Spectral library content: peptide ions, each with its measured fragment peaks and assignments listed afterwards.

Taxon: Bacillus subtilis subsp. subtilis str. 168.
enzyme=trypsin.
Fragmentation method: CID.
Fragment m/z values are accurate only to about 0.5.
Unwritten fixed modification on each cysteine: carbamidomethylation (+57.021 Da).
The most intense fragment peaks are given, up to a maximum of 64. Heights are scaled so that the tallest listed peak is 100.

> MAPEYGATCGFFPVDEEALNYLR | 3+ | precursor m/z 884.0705
[451.4, 4%] (y3)
[565.3, 14%] (y4)
[580.4, 5%]
[581.5, 4%]
[651.3, 6%]
[659.9, 12%] (y11++)
[660.6, 7%]
[667.3, 5%]
[678.5, 9%] (y5)
[720.5, 7%] (b7)
[733.7, 15%] (y12++)
[749.7, 5%] (y6)
[755.7, 5%]
[756.6, 4%]
[763.5, 4%]
[780.6, 4%]
[795.5, 4%]
[796.5, 5%]
[805.3, 3%]
[806.3, 10%]
[807.2, 6%]
[811.1, 13%]
[816.9, 21%]
[817.6, 4%]
[839.6, 5%]
[843.6, 4%]
[846.2, 15%]
[860.8, 6%]
[861.9, 13%]
[863.0, 9%]
[866.5, 9%]
[868.6, 4%]
[869.9, 11%]
[870.7, 35%]
[872.3, 28%]
[873.1, 7%]
[915.8, 4%] (y15++)
[926.9, 40%]
[927.9, 19%]
[928.6, 4%]
[983.0, 8%]
[983.8, 38%]
[984.7, 4%]
[987.3, 6%] (b18++)
[1027.3, 100%]
[1028.2, 15%]
[1030.5, 5%]
[1043.8, 5%] (b19++)
[1122.7, 9%] (y9)
[1130.7, 4%]
[1160.9, 49%]
[1161.7, 4%]
[1182.1, 10%] (b21++)
[1185.5, 16%] (b11)
[1186.5, 6%] (b11 M+1)
[1216.6, 7%]
[1224.9, 37%] (y21++)
[1225.8, 12%]
[1238.7, 6%] (b22++)
[1273.6, 5%]
[1319.0, 7%] (y11)
[1332.7, 18%] (b12)
[1333.8, 5%] (b12 M+1)
[1528.8, 4%] (b14)
Confidence: 99%

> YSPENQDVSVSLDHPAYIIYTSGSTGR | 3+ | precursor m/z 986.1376
[477.3, 1%]
[618.5, 1%]
[665.5, 1%]
[693.4, 1%]
[711.4, 1%]
[729.4, 1%]
[746.3, 1%]
[753.1, 1%]
[761.9, 1%]
[817.4, 1%]
[824.5, 2%]
[825.4, 2%]
[826.6, 2%]
[828.5, 2%] (y8)
[841.4, 1%]
[842.5, 3%]
[843.5, 1%]
[853.2, 1%]
[859.4, 2%]
[860.6, 2%]
[863.6, 2%]
[864.5, 3%]
[897.2, 9%] (y25-H2O+++ or y25-NH3+++)
[903.1, 100%] (y25+++)
[904.1, 2%]
[911.6, 1%]
[919.8, 5%] (y17++)
[920.8, 1%]
[926.5, 1%]
[932.3, 4%]
[941.6, 2%] (y9)
[964.7, 3%]
[965.6, 3%]
[968.3, 2%]
[969.4, 1%]
[977.6, 1%]
[1013.0, 8%] (y19++)
[1062.5, 4%] (y20++)
[1108.7, 1%]
[1111.6, 8%]
[1112.6, 10%]
[1113.7, 3%]
[1119.9, 3%] (y21++)
[1120.7, 1%]
[1175.4, 1%]
[1184.3, 2%]
[1224.8, 3%]
[1225.7, 5%]
[1226.7, 2%]
[1240.9, 8%]
[1241.8, 2%]
[1305.4, 2%]
[1306.3, 1%]
[1353.7, 4%] (y25++)
[1354.6, 6%]
[1385.7, 1%]
[1387.0, 2%]
[1402.6, 1%]
Confidence: 99%

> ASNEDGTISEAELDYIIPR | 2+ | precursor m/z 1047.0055
[385.2, 26%] (b4-NH3)
[498.4, 9%] (y4)
[568.4, 9%]
[569.3, 7%]
[661.4, 37%] (y5)
[715.5, 11%]
[718.4, 11%]
[746.4, 10%]
[753.4, 9%]
[770.4, 16%] (b8-H2O)
[771.5, 12%]
[776.6, 34%] (y6)
[786.4, 32%]
[788.3, 13%] (b8)
[817.5, 8%]
[889.5, 23%] (y7)
[890.6, 9%] (y7 M+1)
[901.6, 11%]
[916.6, 9%]
[994.7, 8%]
[1003.7, 27%]
[1015.6, 34%]
[1016.6, 8%]
[1018.6, 23%] (y8)
[1019.7, 14%] (y8 M+1)
[1029.6, 18%]
[1030.6, 9%]
[1089.7, 27%] (y9)
[1090.6, 7%] (y9 M+1)
[1114.6, 39%]
[1176.6, 8%] (a12)
[1186.7, 11%]
[1204.6, 11%] (b12)
[1218.8, 14%] (y10)
[1219.8, 9%] (y10 M+1)
[1277.7, 60%]
[1278.8, 11%]
[1299.8, 8%] (b13-H2O)
[1300.8, 8%] (b13-H2O M+1)
[1305.8, 100%] (y11)
[1306.7, 49%] (y11 M+1)
[1308.9, 8%]
[1318.7, 8%]
[1340.8, 8%]
[1376.8, 16%]
[1377.8, 7%]
[1418.9, 15%] (y12)
[1420.0, 10%] (y12 M+1)
[1432.7, 17%] (b14)
[1433.7, 10%] (b14 M+1)
[1491.8, 13%]
[1492.9, 9%]
[1562.9, 17%]
[1576.9, 17%] (y14)
[1577.9, 20%] (y14 M+1)
[1578.7, 7%]
[1691.9, 20%] (y15)
[1708.9, 25%] (b16)
[1709.8, 17%] (b16 M+1)
[1803.9, 16%] (b17-H2O or y16-NH3)
[1805.0, 22%]
[1821.9, 33%] (b17)
[1822.8, 24%] (b17 M+1)
[1920.0, 9%]
Confidence: 99%